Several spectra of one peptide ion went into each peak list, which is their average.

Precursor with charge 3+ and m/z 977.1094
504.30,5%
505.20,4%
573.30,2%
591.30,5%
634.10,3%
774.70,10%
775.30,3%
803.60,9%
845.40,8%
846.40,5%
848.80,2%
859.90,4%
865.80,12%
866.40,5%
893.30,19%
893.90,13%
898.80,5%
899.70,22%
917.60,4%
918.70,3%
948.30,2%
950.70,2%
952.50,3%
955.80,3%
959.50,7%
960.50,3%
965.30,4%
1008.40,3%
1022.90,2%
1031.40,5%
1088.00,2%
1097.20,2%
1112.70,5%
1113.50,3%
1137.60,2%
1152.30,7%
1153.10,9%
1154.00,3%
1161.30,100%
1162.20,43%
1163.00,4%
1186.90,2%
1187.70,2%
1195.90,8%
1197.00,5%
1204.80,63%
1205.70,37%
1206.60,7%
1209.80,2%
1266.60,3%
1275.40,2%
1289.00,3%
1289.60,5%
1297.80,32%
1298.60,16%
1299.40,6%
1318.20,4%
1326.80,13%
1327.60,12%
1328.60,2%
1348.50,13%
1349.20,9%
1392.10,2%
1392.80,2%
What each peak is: 845.40 y7, 1008.40 y8, 1137.60 y9, 1266.60 y10, 917.60 y14++, 1112.70 y17++, 1161.30 y18++, 1204.80 y19++, 803.60 y19+++, 1297.80 y20++, 865.80 y20+++, 1348.50 y21++, 1326.80 b21++, 1392.10 b22++, 893.30 y21-H2O+++, 504.30 b4-H2O, 591.30 b5-H2O, 774.70 b12++ or y18+++, 846.40 y7 13C
Candidate sequences:
1. SFTWSPYLNHEWDEEYPNKVEMK | 99%
Modified residues: none | Explained intensity: 52% | Bonds covered: 12 of 22 | Protein: 2-oxoglutarate dehydrogenase E1 component (sucA, P0AFG3) | Protein positions: 530-552 | Order taken from the database: S1-F2, Y7-N9, H10-D13, P17-E21

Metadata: The biological material was derived from Escherichia coli. These are CID spectra. Fragment tolerance: 0.5 m/z.